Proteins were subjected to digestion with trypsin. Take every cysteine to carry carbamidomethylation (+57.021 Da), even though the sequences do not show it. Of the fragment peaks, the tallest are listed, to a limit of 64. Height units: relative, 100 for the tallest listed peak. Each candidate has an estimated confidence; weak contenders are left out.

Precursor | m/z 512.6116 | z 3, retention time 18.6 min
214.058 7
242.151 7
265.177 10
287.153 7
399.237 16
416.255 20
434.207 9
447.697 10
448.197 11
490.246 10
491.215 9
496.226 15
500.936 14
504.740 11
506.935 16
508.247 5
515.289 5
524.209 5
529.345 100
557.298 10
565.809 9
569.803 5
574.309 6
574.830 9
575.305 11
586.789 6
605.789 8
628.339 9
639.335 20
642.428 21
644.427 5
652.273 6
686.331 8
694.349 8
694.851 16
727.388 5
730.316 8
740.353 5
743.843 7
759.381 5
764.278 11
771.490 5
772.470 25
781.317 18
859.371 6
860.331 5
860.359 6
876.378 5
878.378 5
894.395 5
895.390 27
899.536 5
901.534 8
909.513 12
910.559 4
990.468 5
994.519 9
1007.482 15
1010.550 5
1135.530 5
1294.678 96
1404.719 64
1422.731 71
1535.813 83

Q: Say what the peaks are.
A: [(416.26, "y3"), (529.35, "y4"), (265.18, "y4 2+"), (642.43, "y5"), (899.54, "y7"), (1294.68, "y10"), (1422.73, "y11"), (242.15, "b2"), (508.25, "b4"), (894.40, "b7"), (447.70, "b7 2+"), (1007.48, "b8"), (399.24, "y3-NH3"), (1010.55, "y8-H2O"), (574.31, "y9-H2O 2+"), (639.34, "y10-NH3 2+"), (1404.72, "y11-H2O"), (490.25, "b4-H2O"), (876.38, "b7-H2O"), (990.47, "b8-NH3"), (506.94, "parent-NH3 3+"), (1535.81, "parent"), (524.21, "internal-QEHE"), (448.20, "b7 2+ iso1")]

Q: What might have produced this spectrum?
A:
- IQEHEQEIIQLR (prob. 99%)

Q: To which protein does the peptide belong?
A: Uncharacterized protein LOC104232558 isoform X1 (LOC104232558, A0A1U7X336, Nicotiana sylvestris), residues 218 to 229 (other genes whose proteins hold it: 2).